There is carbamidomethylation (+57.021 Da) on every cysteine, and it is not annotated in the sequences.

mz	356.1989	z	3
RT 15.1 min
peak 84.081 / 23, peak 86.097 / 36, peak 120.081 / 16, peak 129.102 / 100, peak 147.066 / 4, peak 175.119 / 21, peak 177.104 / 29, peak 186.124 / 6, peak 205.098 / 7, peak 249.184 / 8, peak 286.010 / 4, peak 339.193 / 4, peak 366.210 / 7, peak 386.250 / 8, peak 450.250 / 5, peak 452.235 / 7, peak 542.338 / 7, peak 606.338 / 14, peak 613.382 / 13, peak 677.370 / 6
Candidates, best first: {"GKGFAGVM[+15.9949]KR": "secure"}
Modifications: oxidation on M8 | Calculated mass: 1065.5753 Da | Precursor mass error: -0.4 ppm | Cleavages seen: 5 of 9 | From protein: Large ribosomal subunit protein uL3 (rplC, A0AAJ5V914) | Neutral mass: 1065.575 Da
Matched peaks: 84.081 imm(K-NH3), 175.119 y1, 120.081 imm(F), 606.338 y5, 613.382 y6-CH4SO, 386.250 y3-CH4SO, 542.338 y5-CH4SO, 677.370 y6, 186.124 b2, 450.250 y3, 339.193 y6^2

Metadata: The origin of the sample is Microbacterium sp. Sample conditions: strain: Viu2A. The proteins underwent trypsin digestion. These spectra were measured on Q Exactive HF.